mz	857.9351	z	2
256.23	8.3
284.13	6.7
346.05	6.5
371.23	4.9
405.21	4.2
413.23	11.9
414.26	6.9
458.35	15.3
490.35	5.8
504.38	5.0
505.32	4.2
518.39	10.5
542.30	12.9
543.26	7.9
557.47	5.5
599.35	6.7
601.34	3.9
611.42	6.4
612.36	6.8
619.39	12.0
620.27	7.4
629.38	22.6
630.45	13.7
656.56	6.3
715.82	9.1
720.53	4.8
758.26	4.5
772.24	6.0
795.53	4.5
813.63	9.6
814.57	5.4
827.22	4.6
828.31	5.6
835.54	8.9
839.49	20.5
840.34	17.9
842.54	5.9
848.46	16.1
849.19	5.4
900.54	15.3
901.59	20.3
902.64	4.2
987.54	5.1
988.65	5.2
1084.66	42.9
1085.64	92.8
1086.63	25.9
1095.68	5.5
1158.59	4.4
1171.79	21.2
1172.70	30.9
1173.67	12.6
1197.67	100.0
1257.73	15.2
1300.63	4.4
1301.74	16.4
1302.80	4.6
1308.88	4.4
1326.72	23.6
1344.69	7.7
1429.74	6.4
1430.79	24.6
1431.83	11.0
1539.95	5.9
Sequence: GFAIEPEEGEVVSPVR (confidence 99%)
Mods: none | Theoretical neutral mass: 1713.8574 Da | Mass error: -1.0 ppm | Explained intensity: 27% | Bonds covered: 8 of 15 | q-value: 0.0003 | Neutral mass: 1713.856 Da | Residues the ladder does not order: G1-A3, P6-E8, G9-E10, P14-R16
Matched peaks:
458.35	y4
557.47	y5
656.56	y6
842.54	y8
1197.67	y11
599.35	y11^2
1326.72	y12
720.53	y13^2
518.39	b5
1158.59	b11
1257.73	b12
1344.69	b13
256.23	y2-18
490.35	a5
849.19	precursor-18^2

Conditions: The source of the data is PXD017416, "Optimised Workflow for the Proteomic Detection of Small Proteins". organism=Bacillus subtilis subsp. subtilis str. 168. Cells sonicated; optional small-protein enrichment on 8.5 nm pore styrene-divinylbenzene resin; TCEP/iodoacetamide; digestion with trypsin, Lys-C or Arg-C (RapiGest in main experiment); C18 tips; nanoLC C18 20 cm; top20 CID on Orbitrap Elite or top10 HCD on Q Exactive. Conditions of this sample: strain: 168 trp+; material: cells; extract: trypsin digest; method: LTQ Orbitrap Elite, CID. Digestion enzyme: trypsin. Ion dissociation was performed by CID. Fragment tolerance: 0.5 m/z.